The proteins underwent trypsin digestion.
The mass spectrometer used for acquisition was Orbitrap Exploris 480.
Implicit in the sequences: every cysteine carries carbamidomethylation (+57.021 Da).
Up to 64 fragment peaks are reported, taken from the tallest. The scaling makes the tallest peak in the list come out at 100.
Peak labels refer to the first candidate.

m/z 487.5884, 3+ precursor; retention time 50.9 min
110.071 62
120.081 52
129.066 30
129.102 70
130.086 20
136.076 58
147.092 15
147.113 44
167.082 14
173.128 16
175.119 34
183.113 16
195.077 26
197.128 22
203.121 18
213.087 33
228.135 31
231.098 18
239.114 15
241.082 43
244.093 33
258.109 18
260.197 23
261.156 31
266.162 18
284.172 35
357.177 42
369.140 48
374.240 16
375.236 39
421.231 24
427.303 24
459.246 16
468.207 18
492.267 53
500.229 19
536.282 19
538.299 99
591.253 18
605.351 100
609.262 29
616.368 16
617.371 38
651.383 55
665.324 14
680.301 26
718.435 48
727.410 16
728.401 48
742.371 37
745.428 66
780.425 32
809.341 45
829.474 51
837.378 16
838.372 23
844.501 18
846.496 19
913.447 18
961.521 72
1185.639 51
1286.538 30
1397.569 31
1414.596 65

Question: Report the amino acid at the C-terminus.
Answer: Lysine, i.e. K.

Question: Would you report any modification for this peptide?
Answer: No, none to report.

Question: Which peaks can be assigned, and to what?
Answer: 605.351 is y5, 961.521 is y8, 129.102 is y1-H2O, 110.071 is imm. H, 492.267 is y4, 829.474 is y7-NH3, 1185.639 is y10-NH3, 718.435 is y6, 369.140 is b3-H2O, 147.113 is y1, 241.082 is b2-H2O, 357.177 is int(QLD), 284.172 is y2, 421.231 is y3, 130.086 is y1-NH3, 500.229 is b4, 846.496 is y7, 266.162 is y2-H2O, 231.098 is a2, 459.246 is int(LAHH)

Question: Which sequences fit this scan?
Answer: EEQLDQILAHHK, very high, 99%

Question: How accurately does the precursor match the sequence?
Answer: The error is +1.0 ppm relative to the theoretical m/z of 487.5879.

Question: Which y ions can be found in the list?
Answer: y1, y2, y3, y4, y5, y6, y7 and y8.

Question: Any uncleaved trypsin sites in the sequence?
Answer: There are none.

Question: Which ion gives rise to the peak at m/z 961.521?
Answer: m/z 961.521 is labelled y8, which refers to the last 8 residues (DQILAHHK), charge 1+.